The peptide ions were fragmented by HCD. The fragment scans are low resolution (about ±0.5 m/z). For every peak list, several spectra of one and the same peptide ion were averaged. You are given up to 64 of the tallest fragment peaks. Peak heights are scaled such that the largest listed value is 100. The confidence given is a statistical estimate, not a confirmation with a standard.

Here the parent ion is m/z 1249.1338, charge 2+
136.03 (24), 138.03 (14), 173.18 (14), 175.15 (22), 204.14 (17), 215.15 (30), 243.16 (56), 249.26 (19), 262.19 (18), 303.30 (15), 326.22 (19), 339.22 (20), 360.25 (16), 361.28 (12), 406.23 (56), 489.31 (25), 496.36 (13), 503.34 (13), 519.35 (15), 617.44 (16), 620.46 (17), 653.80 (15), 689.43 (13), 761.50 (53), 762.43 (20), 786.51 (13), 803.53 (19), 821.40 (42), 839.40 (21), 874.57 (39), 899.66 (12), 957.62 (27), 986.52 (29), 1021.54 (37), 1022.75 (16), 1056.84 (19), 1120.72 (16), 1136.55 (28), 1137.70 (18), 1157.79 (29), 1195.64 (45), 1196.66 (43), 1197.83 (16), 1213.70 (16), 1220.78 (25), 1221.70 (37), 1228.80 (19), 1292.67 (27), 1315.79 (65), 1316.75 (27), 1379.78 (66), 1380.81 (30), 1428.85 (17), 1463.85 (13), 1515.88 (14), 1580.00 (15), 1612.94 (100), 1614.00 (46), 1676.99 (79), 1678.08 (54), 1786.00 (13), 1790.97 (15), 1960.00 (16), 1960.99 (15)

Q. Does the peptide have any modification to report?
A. Yes. Modification list: oxidation on M15.

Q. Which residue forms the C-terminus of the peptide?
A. Arginine, written R.

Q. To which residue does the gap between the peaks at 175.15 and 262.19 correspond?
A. Delta = 87.04; match: serine (S) (residue mass 87.03).

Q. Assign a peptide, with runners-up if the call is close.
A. {"LEYITSNPSISATVM[Oxidation]LGSNQISR": "99%"}

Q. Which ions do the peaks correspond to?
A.
136.03: immonium Y
175.15: y1
215.15: a2
243.16: b2
262.19: y2
406.23: b3
503.34: y4
519.35: b4
617.44: y5
620.46: b5
689.43: b6-H2O
761.50: y7
762.43: y7 isotope
803.53: b7-H2O
821.40: b7
874.57: y8
1021.54: y9
1120.72: y10
1221.70: y11
1292.67: y12
1379.78: y13
1380.81: y13 isotope
1580.00: y15
1676.99: y16
1678.08: y16 isotope
1790.97: y17

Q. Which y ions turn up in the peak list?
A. y1, y2, y4, y5, y7, y8, y9, y10, y11, y12, y13, y15, y16 and y17.

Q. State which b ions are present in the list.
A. b2, b3, b4, b5 and b7.

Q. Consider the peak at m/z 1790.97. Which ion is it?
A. Peak at m/z 1790.97, assigned y17: the last 17 residues (NPSISATVMLGSNQISR), charge 1+.